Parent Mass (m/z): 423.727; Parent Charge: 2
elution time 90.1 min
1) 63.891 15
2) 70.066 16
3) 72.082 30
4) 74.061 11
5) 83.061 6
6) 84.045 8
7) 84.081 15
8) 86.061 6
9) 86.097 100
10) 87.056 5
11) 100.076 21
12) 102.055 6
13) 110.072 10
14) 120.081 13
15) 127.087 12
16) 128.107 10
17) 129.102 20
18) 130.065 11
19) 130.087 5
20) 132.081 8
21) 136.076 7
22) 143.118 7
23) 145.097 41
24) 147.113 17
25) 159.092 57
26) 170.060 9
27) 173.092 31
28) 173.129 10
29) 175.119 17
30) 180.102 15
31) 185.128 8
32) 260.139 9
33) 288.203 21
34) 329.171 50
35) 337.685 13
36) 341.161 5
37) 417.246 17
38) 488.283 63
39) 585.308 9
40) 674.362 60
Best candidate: ATWAELR
Estimated probability: 99%
Mods: none; Calculated monoisotopic mass: 845.4396 Da; Backbone bonds with an ion: 5 of 6; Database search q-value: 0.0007
Ion assignments: immonium L/I 86.097, y4 488.283, y5 674.362, immonium W 159.092, y5-NH3^2 329.171, a2 145.097, b2 173.092, y2 288.203, y3 417.246, y1 175.119, y5^2 337.685, immonium T 74.061, immonium E-H2O 84.045, immonium E 102.055, b3-H2O 341.161

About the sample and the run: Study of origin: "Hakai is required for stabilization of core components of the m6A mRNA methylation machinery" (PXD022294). Biological source: Drosophila melanogaster. The digesting enzyme was trypsin. Recorded with HCD fragmentation (instrument: Q Exactive Plus).